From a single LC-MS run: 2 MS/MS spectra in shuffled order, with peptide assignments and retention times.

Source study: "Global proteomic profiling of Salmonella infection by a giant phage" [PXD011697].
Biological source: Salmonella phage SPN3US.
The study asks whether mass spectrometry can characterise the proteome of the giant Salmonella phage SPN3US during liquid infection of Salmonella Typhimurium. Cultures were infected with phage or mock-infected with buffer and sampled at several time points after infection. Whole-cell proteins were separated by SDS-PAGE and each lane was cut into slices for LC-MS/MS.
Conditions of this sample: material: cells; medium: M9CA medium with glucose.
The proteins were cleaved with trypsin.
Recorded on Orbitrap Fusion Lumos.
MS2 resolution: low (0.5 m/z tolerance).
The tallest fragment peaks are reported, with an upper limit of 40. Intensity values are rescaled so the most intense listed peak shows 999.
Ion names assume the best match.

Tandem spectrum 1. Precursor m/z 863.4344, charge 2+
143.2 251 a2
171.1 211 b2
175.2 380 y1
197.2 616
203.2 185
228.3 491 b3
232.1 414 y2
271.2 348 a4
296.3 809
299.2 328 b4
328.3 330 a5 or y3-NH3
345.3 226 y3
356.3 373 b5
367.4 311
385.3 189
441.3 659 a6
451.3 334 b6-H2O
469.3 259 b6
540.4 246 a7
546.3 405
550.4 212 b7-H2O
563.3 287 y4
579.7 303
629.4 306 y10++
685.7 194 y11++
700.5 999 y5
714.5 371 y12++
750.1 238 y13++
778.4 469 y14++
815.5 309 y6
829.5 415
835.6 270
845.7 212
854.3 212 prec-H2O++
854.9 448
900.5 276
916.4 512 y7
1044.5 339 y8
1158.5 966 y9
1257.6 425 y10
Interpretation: GLGAGLVNQTDHW(+31.99)IGR (90%)
RT: 66.2 min

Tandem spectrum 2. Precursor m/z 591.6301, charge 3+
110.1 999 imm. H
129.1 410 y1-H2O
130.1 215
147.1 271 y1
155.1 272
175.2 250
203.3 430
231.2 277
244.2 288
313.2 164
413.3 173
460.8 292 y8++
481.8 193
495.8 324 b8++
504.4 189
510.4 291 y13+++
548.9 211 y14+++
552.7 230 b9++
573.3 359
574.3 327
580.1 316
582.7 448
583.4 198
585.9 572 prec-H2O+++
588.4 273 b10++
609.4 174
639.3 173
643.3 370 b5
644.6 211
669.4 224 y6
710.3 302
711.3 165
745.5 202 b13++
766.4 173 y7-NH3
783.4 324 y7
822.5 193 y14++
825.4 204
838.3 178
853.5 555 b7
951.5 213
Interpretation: EDNRQPLHNALSNHK (99%)
RT: 45.2 min